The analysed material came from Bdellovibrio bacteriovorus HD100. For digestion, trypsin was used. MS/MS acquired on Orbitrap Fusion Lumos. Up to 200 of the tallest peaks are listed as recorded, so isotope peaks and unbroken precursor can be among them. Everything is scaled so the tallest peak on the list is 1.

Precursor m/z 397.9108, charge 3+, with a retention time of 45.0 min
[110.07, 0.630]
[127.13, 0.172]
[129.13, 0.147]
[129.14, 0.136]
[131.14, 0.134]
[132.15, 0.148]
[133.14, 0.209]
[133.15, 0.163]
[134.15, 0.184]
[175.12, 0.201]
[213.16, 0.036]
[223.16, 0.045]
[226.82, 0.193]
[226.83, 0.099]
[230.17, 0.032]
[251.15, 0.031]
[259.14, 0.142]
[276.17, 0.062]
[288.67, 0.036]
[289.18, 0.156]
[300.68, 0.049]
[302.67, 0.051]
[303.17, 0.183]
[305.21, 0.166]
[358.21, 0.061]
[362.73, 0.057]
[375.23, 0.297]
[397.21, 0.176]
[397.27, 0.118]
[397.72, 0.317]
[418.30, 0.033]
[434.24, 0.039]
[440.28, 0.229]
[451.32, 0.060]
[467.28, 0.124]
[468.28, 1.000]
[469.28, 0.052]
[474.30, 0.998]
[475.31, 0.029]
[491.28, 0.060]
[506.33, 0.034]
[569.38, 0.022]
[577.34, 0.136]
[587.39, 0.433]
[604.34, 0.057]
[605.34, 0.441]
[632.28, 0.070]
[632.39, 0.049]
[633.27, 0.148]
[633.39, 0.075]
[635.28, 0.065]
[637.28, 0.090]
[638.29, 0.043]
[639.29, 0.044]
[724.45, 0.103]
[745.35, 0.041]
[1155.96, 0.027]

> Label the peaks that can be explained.
- y1+ +R, 175.12
- y2+ +T, 276.17
- y3+ +V, 375.23
- y4+ +V, 474.30
- y5+ +I, 587.39
- y6+ +H, 724.45
- y6++, 362.73
- b1+ +(+304.21)-Y, 468.28
- b2+ +H, 605.34
- b2++, 303.17
- y2-NH3+, 259.14
- y3-NH3+, 358.21
- y5-H2O+, 569.38
- a1+, 440.28
- a2+, 577.34
- int. IV, 213.16
- int. HI-CO, 223.16
- int. HI, 251.15
- imm. H, 110.07
- cleaved tag, 305.21
- reporter ion, 127.13
- reporter ion, 129.13
- reporter ion, 129.14
- reporter ion, 131.14
- reporter ion, 132.15
- reporter ion, 133.14
- reporter ion, 133.15
- reporter ion, 134.15
- b1+ isotope, 469.28
- y4+ isotope, 475.31

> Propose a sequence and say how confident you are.
(+304.21)-YHIVVTR
P(correct): 0.99
Other candidates: none

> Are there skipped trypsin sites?
Missed sites: 0.

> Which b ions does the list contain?
b1 and b2.

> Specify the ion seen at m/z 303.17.
m/z 303.17 is labelled b2++, which refers to the first 2 residues (YH), charge 2+.